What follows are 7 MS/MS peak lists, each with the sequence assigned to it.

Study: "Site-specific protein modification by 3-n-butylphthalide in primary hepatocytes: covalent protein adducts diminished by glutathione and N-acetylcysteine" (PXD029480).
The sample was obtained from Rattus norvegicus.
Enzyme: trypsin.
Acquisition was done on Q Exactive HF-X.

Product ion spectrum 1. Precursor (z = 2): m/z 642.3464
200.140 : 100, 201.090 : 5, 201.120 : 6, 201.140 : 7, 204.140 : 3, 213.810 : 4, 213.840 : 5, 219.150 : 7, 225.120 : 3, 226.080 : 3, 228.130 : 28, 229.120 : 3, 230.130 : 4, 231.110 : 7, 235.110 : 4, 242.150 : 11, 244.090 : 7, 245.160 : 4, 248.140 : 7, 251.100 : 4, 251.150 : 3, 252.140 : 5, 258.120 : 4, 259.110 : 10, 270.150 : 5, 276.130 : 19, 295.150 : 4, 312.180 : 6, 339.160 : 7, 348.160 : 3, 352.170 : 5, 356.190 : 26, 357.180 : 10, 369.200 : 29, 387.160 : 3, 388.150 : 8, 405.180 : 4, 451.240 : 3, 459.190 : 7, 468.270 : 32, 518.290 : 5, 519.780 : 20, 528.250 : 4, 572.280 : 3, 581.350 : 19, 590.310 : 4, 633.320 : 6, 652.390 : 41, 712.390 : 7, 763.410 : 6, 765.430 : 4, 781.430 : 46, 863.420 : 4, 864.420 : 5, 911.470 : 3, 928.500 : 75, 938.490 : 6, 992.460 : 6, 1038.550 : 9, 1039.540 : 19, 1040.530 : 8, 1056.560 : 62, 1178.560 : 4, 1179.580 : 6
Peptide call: NIQFEAIVGHR
P(correct): 99%
Ions assigned: y2 = 312.180, y3 = 369.200, y4 = 468.270, y5 = 581.350, y6 = 652.390, y7 = 781.430, y8 = 928.500, y9 = 1056.560, b2 = 228.130, b3 = 356.190, y2-NH3 = 295.150, y3-NH3 = 352.170, y4-NH3 = 451.240, y7-H2O = 763.410, y8-NH3 = 911.470, y9-H2O = 1038.550, y9-NH3 = 1039.540, y9-H2O^2+ = 519.780, b3-NH3 = 339.160, a2 = 200.140, int IQ = 242.150, int QFE = 405.180

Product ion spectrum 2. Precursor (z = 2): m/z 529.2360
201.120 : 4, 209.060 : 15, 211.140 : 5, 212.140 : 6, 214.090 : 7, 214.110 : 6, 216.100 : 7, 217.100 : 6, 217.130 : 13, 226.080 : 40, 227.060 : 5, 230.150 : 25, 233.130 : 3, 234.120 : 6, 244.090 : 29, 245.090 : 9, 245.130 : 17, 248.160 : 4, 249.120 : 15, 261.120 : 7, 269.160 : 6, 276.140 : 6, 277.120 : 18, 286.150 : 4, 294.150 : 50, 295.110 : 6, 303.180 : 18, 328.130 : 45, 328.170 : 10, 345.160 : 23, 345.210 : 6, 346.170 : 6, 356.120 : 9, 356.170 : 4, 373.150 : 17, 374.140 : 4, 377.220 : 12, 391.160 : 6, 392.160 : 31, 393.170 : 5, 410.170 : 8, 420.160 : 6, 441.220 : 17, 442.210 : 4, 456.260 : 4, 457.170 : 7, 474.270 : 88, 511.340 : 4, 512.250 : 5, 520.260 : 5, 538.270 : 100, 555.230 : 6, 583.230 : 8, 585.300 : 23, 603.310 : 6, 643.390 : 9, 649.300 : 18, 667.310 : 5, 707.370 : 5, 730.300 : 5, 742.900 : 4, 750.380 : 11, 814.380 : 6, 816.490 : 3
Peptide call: ENFEPFM(ox)K
P(correct): 99%
Ions assigned: y2 = 294.150, y3 = 441.220, y4 = 538.270, y5 = 667.310, y6 = 814.380, b2 = 244.090, b3 = 391.160, y2-CH4SO = 230.150, y2-H2O = 276.140, y2-NH3 = 277.120, y3-CH4SO = 377.220, y4-CH4SO = 474.270, y4-H2O = 520.260, y4-NH3^2+ = 261.120, y5-CH4SO = 603.310, y5-H2O = 649.300, y6-CH4SO = 750.380, b2-H2O = 226.080, b3-H2O = 373.150, b3-NH3 = 374.140, a2 = 216.100

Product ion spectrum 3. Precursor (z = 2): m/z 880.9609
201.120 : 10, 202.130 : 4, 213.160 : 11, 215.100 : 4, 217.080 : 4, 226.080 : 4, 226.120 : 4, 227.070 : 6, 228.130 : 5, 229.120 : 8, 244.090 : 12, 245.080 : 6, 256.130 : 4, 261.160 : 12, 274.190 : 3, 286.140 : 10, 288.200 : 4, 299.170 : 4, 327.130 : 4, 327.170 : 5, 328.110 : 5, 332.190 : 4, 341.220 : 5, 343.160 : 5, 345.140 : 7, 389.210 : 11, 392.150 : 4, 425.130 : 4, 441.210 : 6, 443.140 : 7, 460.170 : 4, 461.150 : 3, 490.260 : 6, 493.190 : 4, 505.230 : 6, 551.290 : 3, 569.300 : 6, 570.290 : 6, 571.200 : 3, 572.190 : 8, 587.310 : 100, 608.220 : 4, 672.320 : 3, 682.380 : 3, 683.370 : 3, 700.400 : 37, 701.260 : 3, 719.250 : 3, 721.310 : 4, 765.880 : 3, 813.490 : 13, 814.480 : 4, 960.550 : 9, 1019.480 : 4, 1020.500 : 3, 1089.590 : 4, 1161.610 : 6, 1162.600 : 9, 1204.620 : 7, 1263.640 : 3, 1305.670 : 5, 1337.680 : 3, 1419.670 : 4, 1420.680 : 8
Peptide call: LVQDTDEFILPTGANK
P(correct): 99%
Ions assigned: y2 = 261.160, y3 = 332.190, y4 = 389.210, y5 = 490.260, y6 = 587.310, y7 = 700.400, y8 = 813.490, y9 = 960.550, y10 = 1089.590, y11 = 1204.620, y12 = 1305.670, y13 = 1420.680, b2 = 213.160, b3 = 341.220, b6 = 672.320, y6-H2O = 569.300, y6-NH3 = 570.290, y7-H2O = 682.380, y7-NH3 = 683.370, y14-H2O^2+ = 765.880, int DT = 217.080, int PTG = 256.130, int QDT-H2O = 327.130, int VQD = 343.160, int QDT = 345.140, int PTGAN = 441.210, int QDTD = 460.170, int DTDE = 461.150, int TDEF = 493.190, int DEFI = 505.230

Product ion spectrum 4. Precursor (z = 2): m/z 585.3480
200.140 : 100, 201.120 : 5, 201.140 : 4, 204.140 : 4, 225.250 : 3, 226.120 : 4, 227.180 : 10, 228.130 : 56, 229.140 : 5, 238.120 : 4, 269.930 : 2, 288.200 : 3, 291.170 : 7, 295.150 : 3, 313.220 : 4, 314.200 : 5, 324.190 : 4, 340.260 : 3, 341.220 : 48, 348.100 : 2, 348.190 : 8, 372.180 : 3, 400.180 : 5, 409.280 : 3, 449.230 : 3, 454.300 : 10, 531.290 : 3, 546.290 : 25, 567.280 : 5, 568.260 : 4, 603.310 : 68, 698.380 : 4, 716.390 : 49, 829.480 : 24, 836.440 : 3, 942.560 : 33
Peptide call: NILLLGPTGSGK
P(correct): 99%
Ions assigned: y3 = 291.170, y4 = 348.190, y5 = 449.230, y6 = 546.290, y7 = 603.310, y8 = 716.390, y9 = 829.480, y10 = 942.560, b2 = 228.130, b3 = 341.220, b4 = 454.300, y8-H2O = 698.380, b3-NH3 = 324.190, a2 = 200.140, a3 = 313.220, int ILL = 340.260, int PTGSG = 400.180

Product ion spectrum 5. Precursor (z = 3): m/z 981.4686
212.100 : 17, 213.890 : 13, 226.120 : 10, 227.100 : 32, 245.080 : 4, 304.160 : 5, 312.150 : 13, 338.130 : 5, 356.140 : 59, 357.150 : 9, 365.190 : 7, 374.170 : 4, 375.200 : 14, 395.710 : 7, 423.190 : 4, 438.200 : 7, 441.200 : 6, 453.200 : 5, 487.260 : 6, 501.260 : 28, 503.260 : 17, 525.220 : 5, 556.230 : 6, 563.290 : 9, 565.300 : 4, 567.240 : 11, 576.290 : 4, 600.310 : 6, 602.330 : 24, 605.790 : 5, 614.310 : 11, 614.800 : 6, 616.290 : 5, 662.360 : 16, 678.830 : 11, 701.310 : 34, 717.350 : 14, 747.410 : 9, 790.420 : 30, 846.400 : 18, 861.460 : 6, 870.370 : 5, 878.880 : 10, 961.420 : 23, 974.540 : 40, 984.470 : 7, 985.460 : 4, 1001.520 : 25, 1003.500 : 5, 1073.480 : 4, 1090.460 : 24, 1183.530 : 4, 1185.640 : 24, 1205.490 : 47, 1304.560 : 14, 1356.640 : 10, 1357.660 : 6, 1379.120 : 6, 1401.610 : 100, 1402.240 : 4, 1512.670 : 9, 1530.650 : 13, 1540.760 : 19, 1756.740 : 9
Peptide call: IAPQSLHVQPNPEEPVDEDEDVQAER with an M+1 precursor
P(correct): 99%
Ions assigned: y2 = 304.160, y3 = 375.200, y4 = 503.260, y5 = 602.330, y6 = 717.350, y7 = 846.400, y8 = 961.420, y9 = 1090.460, y10 = 1205.490, y11 = 1304.560, y12 = 1401.610, y12^2+ = 701.310, y13 = 1530.650, y15 = 1756.740, y15^2+ = 878.880, y24^2+ = 1379.120, b7 = 747.410, b9 = 974.540, b11 = 1185.640, b14 = 1540.760, y13-H2O = 1512.670, y15-NH3^2+ = 870.370, int PQ = 226.120, int PE = 227.100, int HVQ = 365.190, int PNPE = 438.200, int EPVD = 441.200, int PEEP = 453.200, int PQSLH = 563.290, int PNPEE = 567.240, int PQSLHV = 662.360

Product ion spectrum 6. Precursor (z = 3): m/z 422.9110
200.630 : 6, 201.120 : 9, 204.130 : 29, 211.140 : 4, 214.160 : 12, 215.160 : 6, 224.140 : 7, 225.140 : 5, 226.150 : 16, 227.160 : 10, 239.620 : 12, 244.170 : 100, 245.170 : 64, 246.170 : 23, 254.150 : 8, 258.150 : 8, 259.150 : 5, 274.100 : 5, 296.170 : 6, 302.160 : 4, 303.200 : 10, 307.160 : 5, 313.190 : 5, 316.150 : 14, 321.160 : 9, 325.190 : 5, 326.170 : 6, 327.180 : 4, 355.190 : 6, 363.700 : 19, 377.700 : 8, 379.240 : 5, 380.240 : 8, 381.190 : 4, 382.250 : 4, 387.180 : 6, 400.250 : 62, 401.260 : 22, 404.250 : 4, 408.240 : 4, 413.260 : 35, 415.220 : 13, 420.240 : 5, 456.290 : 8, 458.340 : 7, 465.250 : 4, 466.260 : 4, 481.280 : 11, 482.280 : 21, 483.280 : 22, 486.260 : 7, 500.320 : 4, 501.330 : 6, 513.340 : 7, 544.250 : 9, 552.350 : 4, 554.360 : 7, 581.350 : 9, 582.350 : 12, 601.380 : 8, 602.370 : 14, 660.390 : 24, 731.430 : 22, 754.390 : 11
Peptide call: HKDYPLIPVGK
P(correct): 95%
Ions assigned: y3 = 303.200, y4 = 400.250, y4^2+ = 200.630, y5 = 513.340, b3 = 381.190, b4 = 544.250, b5^2+ = 321.160, b6 = 754.390, b6^2+ = 377.700

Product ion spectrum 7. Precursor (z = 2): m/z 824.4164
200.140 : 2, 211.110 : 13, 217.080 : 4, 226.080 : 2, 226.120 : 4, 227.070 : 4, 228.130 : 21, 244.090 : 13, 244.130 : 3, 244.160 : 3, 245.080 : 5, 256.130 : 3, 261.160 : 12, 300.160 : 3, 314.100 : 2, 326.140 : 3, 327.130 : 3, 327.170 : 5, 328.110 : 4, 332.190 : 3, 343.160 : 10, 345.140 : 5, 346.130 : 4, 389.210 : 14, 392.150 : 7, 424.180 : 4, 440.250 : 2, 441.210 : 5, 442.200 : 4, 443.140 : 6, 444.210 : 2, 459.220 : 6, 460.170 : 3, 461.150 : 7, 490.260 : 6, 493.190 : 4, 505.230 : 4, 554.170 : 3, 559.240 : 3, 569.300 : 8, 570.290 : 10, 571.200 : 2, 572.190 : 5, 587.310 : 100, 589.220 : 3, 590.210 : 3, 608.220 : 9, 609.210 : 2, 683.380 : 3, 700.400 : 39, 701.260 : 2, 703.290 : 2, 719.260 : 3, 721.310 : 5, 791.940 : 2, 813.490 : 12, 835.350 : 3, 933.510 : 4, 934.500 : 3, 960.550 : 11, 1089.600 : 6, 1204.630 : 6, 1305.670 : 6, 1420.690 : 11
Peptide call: VQDTDEFILPTGANK
P(correct): 99%
Ions assigned: y2 = 261.160, y3 = 332.190, y4 = 389.210, y5 = 490.260, y6 = 587.310, y7 = 700.400, y8 = 813.490, y9 = 960.550, y10 = 1089.600, y11 = 1204.630, y12 = 1305.670, y13 = 1420.690, b2 = 228.130, b3 = 343.160, b4 = 444.210, b5 = 559.240, b7 = 835.350, y2-NH3 = 244.130, y6-H2O = 569.300, y6-NH3 = 570.290, y7-NH3 = 683.380, b2-NH3 = 211.110, b3-NH3 = 326.140, a2 = 200.140, int DT = 217.080, int PTG = 256.130, int QDT-H2O = 327.130, int QDT = 345.140, int PTGAN = 441.210, int QDTD = 460.170, int DTDE = 461.150, int TDEF = 493.190, int DEFI = 505.230